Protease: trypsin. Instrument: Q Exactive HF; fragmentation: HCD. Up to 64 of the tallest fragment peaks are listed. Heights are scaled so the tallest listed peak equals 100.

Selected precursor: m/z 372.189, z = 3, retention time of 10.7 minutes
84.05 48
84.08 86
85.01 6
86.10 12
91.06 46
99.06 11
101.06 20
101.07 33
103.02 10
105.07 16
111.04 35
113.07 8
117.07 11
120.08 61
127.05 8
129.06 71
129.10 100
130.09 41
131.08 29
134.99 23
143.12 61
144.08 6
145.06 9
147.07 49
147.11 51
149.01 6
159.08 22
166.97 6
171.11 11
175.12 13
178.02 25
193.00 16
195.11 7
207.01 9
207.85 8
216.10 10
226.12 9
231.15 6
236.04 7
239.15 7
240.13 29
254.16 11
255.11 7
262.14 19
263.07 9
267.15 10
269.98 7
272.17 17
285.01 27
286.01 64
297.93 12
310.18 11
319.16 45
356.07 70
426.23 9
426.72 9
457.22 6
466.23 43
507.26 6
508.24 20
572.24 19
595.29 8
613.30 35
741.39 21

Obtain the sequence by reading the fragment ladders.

Precursor: m/z 372.189; charge: 3+; neutral mass: 1113.545 Da.

Take water plus a proton (19.018) as the start and read the y series from the C-terminus:
y1 147.11: +128.09 = K
y2 262.14: +115.03 = D
y3 319.16: +57.02 = G
y4 466.23: +147.07 = F
y5 613.30: +147.07 = F
y6 741.39: +128.09 = K
Taking the last y ion from MH+ leaves 373.16 = a gap, not read here

Result: (373.16 Da)KFFGDK, incomplete where a mass is shown.

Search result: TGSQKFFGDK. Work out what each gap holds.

TGSQ weighs 373.160, for the gap of 373.16.
Total: 1113.545 Da calculated, 1113.545 Da from the precursor.

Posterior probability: 0.99
Peak identities: 129.10 y1-H2O, 84.08 imm(K-NH3), 120.08 imm(F), 147.11 y1, 84.05 imm(Q-NH3), 319.16 y3, 466.23 y4, 130.09 y1-NH3, 613.30 y5, 101.07 imm(Q), 131.08 a2, 159.08 b2, 741.39 y6, 262.14 y2, 426.72 y7-NH3²⁺, 426.23 y7-H2O²⁺, 595.29 y5-H2O, 507.26 y9²⁺